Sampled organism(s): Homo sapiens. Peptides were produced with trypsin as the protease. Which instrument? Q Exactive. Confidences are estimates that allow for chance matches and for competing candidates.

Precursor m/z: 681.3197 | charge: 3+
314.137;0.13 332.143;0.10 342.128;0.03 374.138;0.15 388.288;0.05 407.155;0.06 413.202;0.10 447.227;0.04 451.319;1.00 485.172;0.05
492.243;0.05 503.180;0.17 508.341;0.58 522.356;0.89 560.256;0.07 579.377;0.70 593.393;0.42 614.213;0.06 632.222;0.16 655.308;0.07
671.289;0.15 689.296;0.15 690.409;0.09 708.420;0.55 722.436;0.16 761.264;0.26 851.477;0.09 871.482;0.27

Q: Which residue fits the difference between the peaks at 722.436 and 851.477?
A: A difference of 129.041 is observed; it matches glutamate (E), residue mass 129.043.

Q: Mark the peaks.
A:
451.319: y1
522.356: y2
593.393: y3
722.436: y4
851.477: y5
332.143: b3
560.256: b5
689.296: b6
314.137: b3-18
413.202: b4-18
671.289: b6-18
374.138: internal EPM[+15.9949]
503.180: internal EEPM[+15.9949]
632.222: internal PM[+15.9949]EEE
761.264: internal PM[+15.9949]EEEE

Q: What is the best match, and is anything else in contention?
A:
1. TETVEEPM[+15.9949]EEEEAAK[+304.2071] 95%

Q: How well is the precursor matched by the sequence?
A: Theoretical m/z = 681.3196, thus error = +0.1 ppm.